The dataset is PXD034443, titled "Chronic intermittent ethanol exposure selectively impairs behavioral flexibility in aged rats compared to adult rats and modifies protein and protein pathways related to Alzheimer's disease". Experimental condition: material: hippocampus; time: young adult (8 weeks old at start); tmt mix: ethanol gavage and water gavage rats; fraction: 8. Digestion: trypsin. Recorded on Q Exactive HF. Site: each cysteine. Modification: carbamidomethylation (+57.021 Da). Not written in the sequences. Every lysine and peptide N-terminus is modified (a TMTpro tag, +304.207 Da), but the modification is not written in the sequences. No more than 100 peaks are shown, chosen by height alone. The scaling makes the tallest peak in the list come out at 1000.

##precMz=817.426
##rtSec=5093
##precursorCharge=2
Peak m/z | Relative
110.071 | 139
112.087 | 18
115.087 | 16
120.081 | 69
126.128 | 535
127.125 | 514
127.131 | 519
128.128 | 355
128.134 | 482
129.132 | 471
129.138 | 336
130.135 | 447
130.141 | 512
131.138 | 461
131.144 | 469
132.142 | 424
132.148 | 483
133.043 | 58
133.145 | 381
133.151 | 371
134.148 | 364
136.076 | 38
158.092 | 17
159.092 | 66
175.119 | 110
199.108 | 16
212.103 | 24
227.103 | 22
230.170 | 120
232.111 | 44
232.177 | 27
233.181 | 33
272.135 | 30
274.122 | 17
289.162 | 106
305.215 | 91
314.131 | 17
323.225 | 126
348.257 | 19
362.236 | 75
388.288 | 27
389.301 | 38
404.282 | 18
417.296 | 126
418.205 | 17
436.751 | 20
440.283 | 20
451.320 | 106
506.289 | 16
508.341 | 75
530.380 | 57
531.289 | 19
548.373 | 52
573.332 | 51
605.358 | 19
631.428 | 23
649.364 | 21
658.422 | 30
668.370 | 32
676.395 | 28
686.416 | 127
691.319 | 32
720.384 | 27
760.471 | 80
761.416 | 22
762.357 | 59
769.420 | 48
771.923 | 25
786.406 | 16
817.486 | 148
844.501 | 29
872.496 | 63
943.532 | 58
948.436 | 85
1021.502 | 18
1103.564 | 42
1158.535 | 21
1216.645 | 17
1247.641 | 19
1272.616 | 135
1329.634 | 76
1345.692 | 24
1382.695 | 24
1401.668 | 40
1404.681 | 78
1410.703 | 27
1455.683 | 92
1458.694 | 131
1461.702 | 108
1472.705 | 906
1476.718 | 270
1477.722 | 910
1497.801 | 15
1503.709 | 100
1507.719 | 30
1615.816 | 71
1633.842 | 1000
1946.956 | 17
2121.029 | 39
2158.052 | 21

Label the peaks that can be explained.
1633.842 (parent), 126.128 (reporter ion), 127.131 (reporter ion), 127.125 (reporter ion), 130.141 (reporter ion), 132.148 (reporter ion), 128.134 (reporter ion), 129.132 (reporter ion), 131.144 (reporter ion), 131.138 (reporter ion), 130.135 (reporter ion), 132.142 (reporter ion), 133.145 (reporter ion), 133.151 (reporter ion), 134.148 (reporter ion), 128.128 (reporter ion), 129.138 (reporter ion), 1272.616 (y10), 686.416 (b4), 175.119 (y1), 289.162 (y2), 305.215 (cleaved tag), 948.436 (y7), 362.236 (b1), 159.092 (imm(W)), 872.496 (b5), 762.357 (y6), 943.532 (b6), 133.043 (imm(C(cam))), 573.332 (b3), 1103.564 (b7), 691.319 (y5), 272.135 (y2-17), 658.422 (a4), 844.501 (a5), 1345.692 (b9), 1158.535 (y9-17), 531.289 (y4), 112.087 (imm(R-17)), 158.092 (y1-17), 1216.645 (b8), 418.205 (y3)

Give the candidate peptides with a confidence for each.
GPNLWACLENR
Certainty: high, 99%
Lower-ranked matches: n/a

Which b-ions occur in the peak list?
b1, b3, b4, b5, b6, b7, b8 and b9.

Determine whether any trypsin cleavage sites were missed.
None.